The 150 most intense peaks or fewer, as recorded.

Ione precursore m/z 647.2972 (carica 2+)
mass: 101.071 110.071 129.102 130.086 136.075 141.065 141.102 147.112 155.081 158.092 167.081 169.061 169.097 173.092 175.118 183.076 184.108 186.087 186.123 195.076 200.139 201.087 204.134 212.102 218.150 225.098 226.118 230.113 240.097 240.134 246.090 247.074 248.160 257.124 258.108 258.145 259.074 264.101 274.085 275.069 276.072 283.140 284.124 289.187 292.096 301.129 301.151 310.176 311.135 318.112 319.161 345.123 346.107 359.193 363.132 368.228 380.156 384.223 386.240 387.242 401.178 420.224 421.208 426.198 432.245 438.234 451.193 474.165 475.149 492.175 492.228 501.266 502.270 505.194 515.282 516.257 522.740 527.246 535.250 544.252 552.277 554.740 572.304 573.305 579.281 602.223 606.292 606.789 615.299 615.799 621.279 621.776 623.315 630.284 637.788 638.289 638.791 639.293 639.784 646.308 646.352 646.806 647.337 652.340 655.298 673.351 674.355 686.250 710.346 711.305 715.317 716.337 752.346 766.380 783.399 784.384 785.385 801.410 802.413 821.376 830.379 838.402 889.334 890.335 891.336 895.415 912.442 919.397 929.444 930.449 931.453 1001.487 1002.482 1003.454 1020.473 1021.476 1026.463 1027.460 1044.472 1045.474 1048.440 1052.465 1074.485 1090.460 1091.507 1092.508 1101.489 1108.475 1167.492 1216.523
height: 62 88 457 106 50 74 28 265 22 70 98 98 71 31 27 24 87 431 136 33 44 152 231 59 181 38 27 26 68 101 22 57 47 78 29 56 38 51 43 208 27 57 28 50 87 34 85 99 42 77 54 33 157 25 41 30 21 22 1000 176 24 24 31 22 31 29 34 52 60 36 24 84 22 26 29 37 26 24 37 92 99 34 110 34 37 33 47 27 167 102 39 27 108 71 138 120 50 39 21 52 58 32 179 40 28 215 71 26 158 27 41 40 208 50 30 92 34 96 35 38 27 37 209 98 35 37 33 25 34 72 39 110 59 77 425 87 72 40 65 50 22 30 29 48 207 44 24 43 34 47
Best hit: GKDYNHM[Oxidation]LDGK
Estimated probability: 90%
Modified residues: oxidation on M7; Formula: C54H84N16O19S; Theoretical neutral mass: 1292.5819 Da; Cleavages seen: 9 of 10
Matched peaks: imm. H 110.071 | y1-H2O 129.102 | y1-NH3 130.086 | imm. Y 136.075 | y1 147.112 | b2-NH3 169.097 | b2 186.123 | y2 204.134 | b3-H2O 283.140 | b3-NH3 284.124 | b3 301.151 | y3 319.161 | y4 432.245 | y5-CH4SO 515.282 | y9-CH4SO++ 522.740 | y9++ 554.740 | y5 579.281 | precursor-CH4SO++ 615.299 | precursor-CH4SO++ isotope 615.799 | y6-CH4SO 652.340 | b6 715.317 | y6 716.337 | y7-CH4SO 766.380 | y7 830.379 | y8-CH4SO 929.444 | b9-CH4SO 1026.463 | b9-CH4SO isotope 1027.460 | y9-CH4SO 1044.472 | y9-CH4SO isotope 1045.474 | b9 1090.460 | y9 1108.475
Further peaks fit a co-eluting peptide: KDYHPYDETK, 2+, precursor 648.30. Ions: y2 248.160 | y4 492.228 | b4 544.252 | y5 655.298 | y6 752.346 | b7 919.397 | b8 1048.440 | y8 1052.465 | y9 1167.492

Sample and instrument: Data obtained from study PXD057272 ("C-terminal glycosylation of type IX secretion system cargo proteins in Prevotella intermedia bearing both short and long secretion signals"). The sample was sourced from Prevotella intermedia ATCC 25611 = DSM 20706. Sample conditions: strain: ATCC 25611; medium: brain-heart infusion and tryptic soy broth with hemin, vitamin K and cysteine; time: 24 h growth. Protein cleavage by trypsin. Mass spectrometer used: Orbitrap Fusion Lumos.